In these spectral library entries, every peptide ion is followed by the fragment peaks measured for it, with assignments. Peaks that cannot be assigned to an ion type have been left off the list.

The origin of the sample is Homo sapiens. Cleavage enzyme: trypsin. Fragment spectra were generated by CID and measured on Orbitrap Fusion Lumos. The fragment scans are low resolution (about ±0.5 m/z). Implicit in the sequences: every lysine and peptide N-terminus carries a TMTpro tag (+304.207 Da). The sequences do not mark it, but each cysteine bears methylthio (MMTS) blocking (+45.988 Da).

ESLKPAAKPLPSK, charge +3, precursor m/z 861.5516
(451.32 12) "y1",
(533.86 11) "b4++",
(606.41 5) "a3",
(618.13 6) "b6++",
(634.47 10) "b3",
(635.41 68) "y3",
(636.38 21) "y3 isotope",
(639.54 18) "y6++",
(748.35 8) "y4",
(759.19 66) "y9++",
(845.54 98) "y5",
(846.56 38) "y5 isotope",
(869.55 58) "b8++",
(974.83 100) "b10++",
(1066.66 53) "b4 or b12++",
(1075.42 16) "y12++",
(1234.70 8) "b6",
(1305.84 12) "b7",
(1306.79 10) "b7 isotope",
(1516.87 17) "y9",
(1517.91 16) "y9 isotope"
Reliability: secure

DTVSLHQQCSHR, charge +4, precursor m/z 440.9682
(381.37 11) "y9+++ or y3-H2O",
(399.28 2) "y3",
(420.27 6) "b1",
(421.24 2) "b1 isotope",
(436.63 8) "parent-H2O++++",
(471.35 6) "y7++",
(503.30 6) "b2-H2O",
(504.28 2) "b2-H2O isotope",
(521.26 28) "b2",
(522.29 7) "b2 isotope",
(527.92 10) "y8++",
(571.46 100) "y9++",
(607.53 2) "b8++",
(620.48 6) "b3"
Reliability: secure